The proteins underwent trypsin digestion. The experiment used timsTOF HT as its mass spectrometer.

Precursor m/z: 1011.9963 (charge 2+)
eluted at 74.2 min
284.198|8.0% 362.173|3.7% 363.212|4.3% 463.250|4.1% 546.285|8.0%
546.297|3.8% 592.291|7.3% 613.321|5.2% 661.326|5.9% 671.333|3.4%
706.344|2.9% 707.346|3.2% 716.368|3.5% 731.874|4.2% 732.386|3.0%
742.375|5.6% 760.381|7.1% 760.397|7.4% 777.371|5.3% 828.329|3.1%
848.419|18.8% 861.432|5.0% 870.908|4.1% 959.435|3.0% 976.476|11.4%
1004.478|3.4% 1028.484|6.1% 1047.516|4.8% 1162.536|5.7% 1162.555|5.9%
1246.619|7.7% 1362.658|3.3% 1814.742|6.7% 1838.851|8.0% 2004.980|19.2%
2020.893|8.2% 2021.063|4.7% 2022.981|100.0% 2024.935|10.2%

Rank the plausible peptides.
ALVFDDVTWQAANETGTGK
Match probability: 99%

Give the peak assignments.
y5 at 463.250, y6 at 592.291, y7 at 706.344, y8 at 777.371, y9 at 848.419, y10 at 976.476, y11 at 1162.555, y13 at 1362.658, y17 at 1838.851, b3 at 284.198, b5 at 546.297, b6 at 661.326, b7 at 760.381, b8 at 861.432, b9 at 1047.516, b11 at 1246.619, y10-NH3 at 959.435, b7-H2O at 742.375, precursor at 2022.981, int(VFD) at 362.173

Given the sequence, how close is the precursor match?
The theoretical value, m/z 1011.9920, yields a relative error of +4.3 ppm.

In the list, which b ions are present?
b3, b5, b6, b7, b8, b9 and b11.